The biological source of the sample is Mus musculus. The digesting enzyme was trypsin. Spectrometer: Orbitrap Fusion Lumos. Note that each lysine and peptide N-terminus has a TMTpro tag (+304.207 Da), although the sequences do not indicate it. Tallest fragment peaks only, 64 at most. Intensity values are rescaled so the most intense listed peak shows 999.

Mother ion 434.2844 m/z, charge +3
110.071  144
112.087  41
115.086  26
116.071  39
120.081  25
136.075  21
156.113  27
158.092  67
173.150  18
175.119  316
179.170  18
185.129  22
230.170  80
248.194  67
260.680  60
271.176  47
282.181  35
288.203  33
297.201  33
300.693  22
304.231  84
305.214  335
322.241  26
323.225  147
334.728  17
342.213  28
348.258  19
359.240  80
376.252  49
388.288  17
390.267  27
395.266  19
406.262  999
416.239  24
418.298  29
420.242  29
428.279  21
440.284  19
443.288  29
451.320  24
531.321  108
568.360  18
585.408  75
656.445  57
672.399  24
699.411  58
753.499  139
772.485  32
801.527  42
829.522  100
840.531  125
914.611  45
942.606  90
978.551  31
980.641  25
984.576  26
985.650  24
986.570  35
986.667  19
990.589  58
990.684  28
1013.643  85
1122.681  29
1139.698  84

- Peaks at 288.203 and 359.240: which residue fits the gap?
  Peak-to-peak difference 71.037; matches alanine (A), residue mass 71.037.

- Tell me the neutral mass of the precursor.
  Taking the proton mass 1.00728 off the m/z and then multiplying by 3 gives 1299.831 Da.

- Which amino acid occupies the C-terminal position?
  Arginine, symbol R.

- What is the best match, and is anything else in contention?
  RSPALIALR - 0.99

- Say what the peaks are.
  175.119: y1+
288.203: y2+
359.240: y3+
585.408: y5+
656.445: y6+
753.499: y7+
840.531: y8+
829.522: b5+
942.606: b6+
1013.643: b7+
158.092: y1-NH3+
271.176: y2-NH3+
342.213: y3-NH3+
531.321: b2-NH3+
699.411: b4-NH3+
406.262: b5-H2O++
801.527: a5+
914.611: a6+
985.650: a7+
428.279: p-H2O+++
185.129: internal-AL
282.181: internal-PAL
395.266: internal-PALI
112.087: immonium R-NH3
305.214: intact tag

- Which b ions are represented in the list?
  b5, b6 and b7.